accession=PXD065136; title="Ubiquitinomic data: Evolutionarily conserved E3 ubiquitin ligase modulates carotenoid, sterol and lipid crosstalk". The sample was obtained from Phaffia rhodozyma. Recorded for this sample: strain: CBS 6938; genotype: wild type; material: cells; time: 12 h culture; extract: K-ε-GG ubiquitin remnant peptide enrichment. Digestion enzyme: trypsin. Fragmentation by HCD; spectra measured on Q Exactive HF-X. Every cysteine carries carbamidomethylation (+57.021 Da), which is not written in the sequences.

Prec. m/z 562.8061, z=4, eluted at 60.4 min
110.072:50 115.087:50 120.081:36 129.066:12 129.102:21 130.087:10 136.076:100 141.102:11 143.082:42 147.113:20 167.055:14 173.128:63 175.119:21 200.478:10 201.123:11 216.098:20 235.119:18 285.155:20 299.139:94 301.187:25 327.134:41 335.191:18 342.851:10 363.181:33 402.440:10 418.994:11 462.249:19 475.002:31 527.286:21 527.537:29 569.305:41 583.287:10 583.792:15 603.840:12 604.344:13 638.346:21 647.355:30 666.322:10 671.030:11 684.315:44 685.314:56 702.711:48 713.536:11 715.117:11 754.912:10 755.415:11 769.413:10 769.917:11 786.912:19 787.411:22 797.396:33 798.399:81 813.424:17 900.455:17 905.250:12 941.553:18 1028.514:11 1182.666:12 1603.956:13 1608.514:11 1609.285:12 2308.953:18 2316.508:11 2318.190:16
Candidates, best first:
* AAPPHQAALLLHQSPFPHSTK (90%)
Mass error: +1.8 ppm; Source protein: FOG: RRM domain (A0A0F7SHG7); Neutral mass: 2247.195 Da
Labelled peaks:
mz,ion
147.113,y1
335.191,y3
569.305,y5
285.155,y5²⁺
813.424,y7
900.455,y8
1028.514,y9
583.287,y10²⁺
702.711,y19³⁺
527.286,y19⁴⁺
143.082,b2
129.102,y1-H2O
130.087,y1-NH3
115.087,a2
110.072,immonium H
120.081,immonium F
527.537,y19⁴⁺ iso1